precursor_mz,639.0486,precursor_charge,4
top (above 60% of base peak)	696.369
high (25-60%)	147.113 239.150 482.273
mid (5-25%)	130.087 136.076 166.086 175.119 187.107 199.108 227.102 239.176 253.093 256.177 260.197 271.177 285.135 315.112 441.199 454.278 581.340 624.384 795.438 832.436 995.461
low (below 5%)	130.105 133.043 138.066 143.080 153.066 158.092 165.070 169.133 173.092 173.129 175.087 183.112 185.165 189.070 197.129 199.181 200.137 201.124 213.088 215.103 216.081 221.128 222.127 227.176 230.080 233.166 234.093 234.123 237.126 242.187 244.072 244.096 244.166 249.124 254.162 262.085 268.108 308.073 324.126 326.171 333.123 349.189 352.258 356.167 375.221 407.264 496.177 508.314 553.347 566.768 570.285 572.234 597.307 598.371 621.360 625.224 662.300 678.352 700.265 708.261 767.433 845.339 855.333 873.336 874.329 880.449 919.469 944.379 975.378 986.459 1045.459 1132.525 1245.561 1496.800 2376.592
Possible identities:
#1 VRPEVDVM(+15.99)C(+57.02)TAFHDNEETFLK, 0.99
PTMs: oxidation on M8 and carbamidomethylation on C9
Elemental formula: C110H169N29O37S2
Error: -0.9 ppm
Explained intensity: 68%
Bond coverage: 12 of 20
Organism: Homo sapiens
Neutral mass: 2552.165 Da
Assigned peaks: b6 (696.369) | b2-NH3 (239.150) | b4 (482.273) | y1 (147.113) | y1-NH3 (130.087) | b2 (256.177) | b7 (795.438) | y2 (260.197) | internal-PEVD (441.199) | internal-PE (227.102) | b5 (581.340) | internal-HD (253.093) | internal-C(+57.02)TA-H2O (315.112) | a4 (454.278) | internal-PE-CO (199.108) | y8 (995.461) | internal-VD-CO (187.107) | internal-FH (285.135) | immonium C(cam) (133.043) | a5 (553.347) | y9 (1132.525) | y9²⁺ (566.768) | y3 (407.264) | y7 (880.449) | internal-TF-CO (221.128) | internal-C(+57.02)TA (333.123) | internal-VD (215.103) | internal-M(+15.99)C(+57.02) (308.073) | y4 (508.314) | internal-HDNE (496.177) | internal-PEV (326.171) | internal-C(+57.02)T (262.085) | internal-TF (249.124) | y2-H2O (242.187) | internal-RP (254.162) | b6-H2O (678.352) | internal-TA (173.092)

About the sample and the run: The sample under study is from Homo sapiens. Label-free shotgun proteomics of aqueous humor from patients with cataract, glaucoma, and pseudoexfoliation syndrome, comparing protein profiles between eye conditions. Twenty-nine samples were each injected about three times. Experimental condition: material: aqueous humor; method: label-free shotgun LC-MS/MS, Q Exactive. MS/MS fragmentation: HCD.